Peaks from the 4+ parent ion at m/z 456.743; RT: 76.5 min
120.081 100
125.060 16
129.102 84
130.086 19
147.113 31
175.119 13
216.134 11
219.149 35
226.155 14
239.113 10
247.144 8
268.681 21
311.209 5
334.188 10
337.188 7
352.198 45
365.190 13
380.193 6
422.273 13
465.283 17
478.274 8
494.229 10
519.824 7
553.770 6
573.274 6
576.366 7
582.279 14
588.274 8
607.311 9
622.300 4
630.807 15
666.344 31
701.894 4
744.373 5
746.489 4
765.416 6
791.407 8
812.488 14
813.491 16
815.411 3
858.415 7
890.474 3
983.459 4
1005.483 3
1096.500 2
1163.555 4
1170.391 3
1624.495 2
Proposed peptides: {"ITHLVPGTFNHLESMK": "99%"}
Elemental formula: C82H130N22O23S
Theoretical neutral mass: 1822.9400 Da
Cleavages seen: 12 of 15
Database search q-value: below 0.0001
Source protein: Peroxidasin homolog (PXDN, Q92626)
Taxon: Homo sapiens
Precursor neutral mass: 1822.943 Da
Stretches of unproven order: I1-H3, S14-M15
Fragment matches:
- 147.113: y1 +K
- 365.190: y3 +SM
- 494.229: y4 +E
- 607.311: y5 +L
- 744.373: y6 +H
- 858.415: y7 +N
- 1005.483: y8 +F
- 553.770: y9²⁺ +T
- 1163.555: y10 +G
- 582.279: y10²⁺
- 630.807: y11²⁺ +P
- 352.198: b3 +ITH
- 465.283: b4 +L
- 129.102: y1-H2O
- 130.086: y1-NH3
- 573.274: y10-H2O²⁺
- 334.188: b3-H2O
- 239.113: TH internal
- 380.193: HLE internal
- 120.081: imm(F)

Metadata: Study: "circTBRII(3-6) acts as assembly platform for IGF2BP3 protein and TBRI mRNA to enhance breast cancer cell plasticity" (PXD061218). The biological source of the sample is Homo sapiens. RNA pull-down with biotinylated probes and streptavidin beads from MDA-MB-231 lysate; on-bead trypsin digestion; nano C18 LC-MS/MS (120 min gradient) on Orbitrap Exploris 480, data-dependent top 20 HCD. Digestion protease: trypsin. Instrument: Orbitrap Exploris 480 (fragmentation by HCD).